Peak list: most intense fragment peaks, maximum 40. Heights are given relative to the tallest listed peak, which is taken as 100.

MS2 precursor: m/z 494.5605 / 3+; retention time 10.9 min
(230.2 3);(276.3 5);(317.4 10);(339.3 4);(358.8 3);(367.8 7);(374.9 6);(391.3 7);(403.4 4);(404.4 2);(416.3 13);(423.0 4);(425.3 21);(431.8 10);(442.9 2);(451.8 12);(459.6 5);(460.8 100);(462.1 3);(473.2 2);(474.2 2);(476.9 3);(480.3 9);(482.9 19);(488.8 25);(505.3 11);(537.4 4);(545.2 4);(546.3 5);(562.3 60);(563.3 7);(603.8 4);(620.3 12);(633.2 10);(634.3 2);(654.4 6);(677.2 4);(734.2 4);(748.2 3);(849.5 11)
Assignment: [TMT6plex]-SSSEGGDAGNDTR (prob. 99%)
Modified residues: a TMT 6/10/11-plex tag on the N-terminus | Calculated monoisotopic mass: 1480.6593 Da | Explained intensity: 84% | Protein match: Hepatoma-derived growth factor-related protein 3 (Hdgfl3, Q9JMG7) | Position in protein: 177-189 | Organism: Mus musculus | Measured neutral mass: 1480.660 Da
Peaks accounted for:
(230.2 3) <?>;(276.3 5) <y2>;(317.4 10) <y6 2+ or b1>;(339.3 4) <?>;(358.8 3) <?>;(367.8 7) <b6 2+>;(374.9 6) <y7 2+>;(391.3 7) <y3>;(403.4 4) <y8 2+>;(404.4 2) <?>;(416.3 13) <b7-H2O 2+>;(423.0 4) <?>;(425.3 21) <b7 2+>;(431.8 10) <y9 2+>;(442.9 2) <?>;(451.8 12) <b8-H2O 2+>;(459.6 5) <?>;(460.8 100) <b8 2+>;(462.1 3) <?>;(473.2 2) <b3-H2O>;(474.2 2) <?>;(476.9 3) <?>;(480.3 9) <b9-H2O 2+>;(482.9 19) <?>;(488.8 25) <precursor-H2O 3+>;(505.3 11) <y4>;(537.4 4) <?>;(545.2 4) <?>;(546.3 5) <b10 2+>;(562.3 60) <y5>;(563.3 7) <y5 iso1>;(603.8 4) <b11 2+>;(620.3 12) <b4>;(633.2 10) <y6>;(634.3 2) <y6 iso1>;(654.4 6) <b12 2+>;(677.2 4) <?>;(734.2 4) <?>;(748.2 3) <?>;(849.5 11) <b7>

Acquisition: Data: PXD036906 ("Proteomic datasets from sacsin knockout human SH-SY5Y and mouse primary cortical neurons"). The biological material was derived from Mus musculus. Digestion protease: trypsin. These are CID spectra. The fragment scans are low resolution (about ±0.5 m/z).